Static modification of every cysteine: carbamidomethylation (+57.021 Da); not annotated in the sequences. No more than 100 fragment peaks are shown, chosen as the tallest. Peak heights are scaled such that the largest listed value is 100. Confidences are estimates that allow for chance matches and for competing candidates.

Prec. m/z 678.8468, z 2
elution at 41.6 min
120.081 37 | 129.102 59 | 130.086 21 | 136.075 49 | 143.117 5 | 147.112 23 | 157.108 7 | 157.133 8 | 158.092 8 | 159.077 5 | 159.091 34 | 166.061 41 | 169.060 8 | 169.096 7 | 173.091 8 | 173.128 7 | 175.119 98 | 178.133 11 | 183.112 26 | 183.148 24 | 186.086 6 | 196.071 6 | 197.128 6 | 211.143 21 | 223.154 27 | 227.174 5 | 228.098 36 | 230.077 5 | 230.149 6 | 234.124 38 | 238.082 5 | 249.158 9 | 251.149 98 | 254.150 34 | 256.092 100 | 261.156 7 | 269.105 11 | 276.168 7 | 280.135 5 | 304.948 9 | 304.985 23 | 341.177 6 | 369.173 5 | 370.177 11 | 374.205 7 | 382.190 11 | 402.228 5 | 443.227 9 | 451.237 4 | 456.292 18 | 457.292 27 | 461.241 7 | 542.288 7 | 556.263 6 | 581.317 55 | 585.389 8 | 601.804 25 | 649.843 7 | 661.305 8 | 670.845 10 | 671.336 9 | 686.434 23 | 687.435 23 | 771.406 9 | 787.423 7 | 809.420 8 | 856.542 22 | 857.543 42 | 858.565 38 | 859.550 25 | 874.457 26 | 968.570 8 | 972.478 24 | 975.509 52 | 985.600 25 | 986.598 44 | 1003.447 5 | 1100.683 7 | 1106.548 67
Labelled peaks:
* 175.119 = y1 +R
* 787.423 = y7
* 874.457 = y8 +S
* 975.509 = y9 +T
* 1106.548 = y10 +M
* 251.149 = b2 +LH
* 382.190 = b3 +M
* 157.108 = y1-H2O
* 158.092 = y1-NH3
* 223.154 = a2
Suggested sequence: LHMTSSSPLLDR (prob. 90%)
Modified residues: none
Formula: C57H97N17O19S
Calculated monoisotopic mass: 1355.6867 Da
Measured neutral mass: 1355.679 Da

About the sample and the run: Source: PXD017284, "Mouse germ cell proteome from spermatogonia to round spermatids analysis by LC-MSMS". Sample: Mus musculus. Sample details: material: male germ cells; fraction: fraction 3. Protein cleavage by trypsin. How were the spectra acquired? On Q Exactive HF, using HCD.